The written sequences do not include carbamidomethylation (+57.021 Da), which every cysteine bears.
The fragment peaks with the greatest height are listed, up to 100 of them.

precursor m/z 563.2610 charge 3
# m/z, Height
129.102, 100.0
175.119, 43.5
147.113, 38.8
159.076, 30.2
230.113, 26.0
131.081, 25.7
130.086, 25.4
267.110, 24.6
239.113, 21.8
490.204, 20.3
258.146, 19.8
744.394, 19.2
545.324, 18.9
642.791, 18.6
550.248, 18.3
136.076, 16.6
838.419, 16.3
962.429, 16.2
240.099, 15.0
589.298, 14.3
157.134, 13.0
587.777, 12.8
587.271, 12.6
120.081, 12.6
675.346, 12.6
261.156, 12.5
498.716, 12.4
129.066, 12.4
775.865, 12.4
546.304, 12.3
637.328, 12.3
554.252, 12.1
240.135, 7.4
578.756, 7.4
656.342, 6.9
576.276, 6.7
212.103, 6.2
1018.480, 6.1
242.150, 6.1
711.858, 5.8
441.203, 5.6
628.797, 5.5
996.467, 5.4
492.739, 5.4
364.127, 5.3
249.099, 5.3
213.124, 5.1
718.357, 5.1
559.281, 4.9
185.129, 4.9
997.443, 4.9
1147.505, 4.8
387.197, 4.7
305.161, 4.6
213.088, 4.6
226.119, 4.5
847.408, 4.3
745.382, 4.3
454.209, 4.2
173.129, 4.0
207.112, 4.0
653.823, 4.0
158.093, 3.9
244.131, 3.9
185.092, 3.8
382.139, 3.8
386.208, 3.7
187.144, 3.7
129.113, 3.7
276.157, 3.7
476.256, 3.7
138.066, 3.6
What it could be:
  HEDFDRAIDGQQEK	99%
Precursor mass error: +0.8 ppm; Matched intensity: 40%; Backbone bonds with an ion: 9 of 13; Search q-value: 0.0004; Precursor neutral mass: 1686.761 Da; Residues whose order the peaks leave open: F4-I8
Assignments:
y1 147.113
y2 276.157
y5 589.298
y11^2 653.823
y13^2 775.865
b2 267.110
b3 382.139
b8^2 492.739
b9^2 550.248
b10^2 578.756
b11^2 642.791
y1-H2O 129.102
y1-NH3 130.086
y2-H2O 258.146
y3-H2O 386.208
y3-NH3 387.197
b2-H2O 249.099
b3-H2O 364.127
a2 239.113
F immonium 120.081

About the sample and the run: Biological source: Dreissena polymorpha. Digestion was done with trypsin. Run on Q Exactive.